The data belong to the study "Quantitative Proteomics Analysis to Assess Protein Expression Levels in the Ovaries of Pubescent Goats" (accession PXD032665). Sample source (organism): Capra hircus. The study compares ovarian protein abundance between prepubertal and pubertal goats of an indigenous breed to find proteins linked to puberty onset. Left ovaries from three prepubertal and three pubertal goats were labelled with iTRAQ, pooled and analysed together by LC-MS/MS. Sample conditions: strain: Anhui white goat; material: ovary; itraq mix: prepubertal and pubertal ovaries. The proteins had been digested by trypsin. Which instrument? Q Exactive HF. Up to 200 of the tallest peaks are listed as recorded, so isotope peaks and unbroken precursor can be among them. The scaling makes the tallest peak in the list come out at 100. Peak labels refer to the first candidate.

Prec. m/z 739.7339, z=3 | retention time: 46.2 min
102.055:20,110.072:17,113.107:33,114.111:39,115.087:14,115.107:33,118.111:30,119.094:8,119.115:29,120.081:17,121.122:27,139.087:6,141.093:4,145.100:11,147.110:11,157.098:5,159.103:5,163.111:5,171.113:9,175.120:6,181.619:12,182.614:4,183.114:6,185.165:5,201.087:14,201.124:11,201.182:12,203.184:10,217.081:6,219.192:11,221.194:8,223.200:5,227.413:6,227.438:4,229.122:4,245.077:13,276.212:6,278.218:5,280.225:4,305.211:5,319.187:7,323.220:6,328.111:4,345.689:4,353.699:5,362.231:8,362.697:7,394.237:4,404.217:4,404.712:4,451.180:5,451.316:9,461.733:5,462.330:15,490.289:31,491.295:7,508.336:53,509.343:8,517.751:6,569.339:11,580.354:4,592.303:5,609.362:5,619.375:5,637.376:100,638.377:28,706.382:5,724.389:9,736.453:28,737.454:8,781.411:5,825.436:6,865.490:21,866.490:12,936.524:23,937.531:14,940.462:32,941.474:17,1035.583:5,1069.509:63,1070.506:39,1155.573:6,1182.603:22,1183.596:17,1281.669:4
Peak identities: y2 637.376 | b7 1069.509 | tag reporter 114.111 | b7 13C 1070.506 | tag reporter 115.107 | tag reporter 113.107 | b6 940.462 | b2 490.289 | tag reporter 118.111 | tag reporter 119.115 | y3 736.453 | y2 13C 638.377 | tag reporter 121.122 | y5 936.524 | b8 1182.603 | y4 865.490 | Imm-E 102.055 | int. AE 201.087 | y5 13C 937.531 | int. DE 245.077 | y4 13C 866.490 | b4 724.389 | y1 451.316 | int. VA 171.113 | b1 362.231 | y3 13C 737.454 | b2 13C 491.295 | b5 825.436 | int. TD 217.081 | y6 1035.583 | b4-H2O 706.382 | intact tag 305.211 | y2-H2O 619.375 | a3 609.362 | int. FSTD 451.180 | b9 1281.669
Peptide: [iTRAQ8plex]-GQFSTDELVAEVE[Carbamidomethyl]K[iTRAQ8plex]
How sure: fair
Next best: -
Observed mass: 2216.180 Da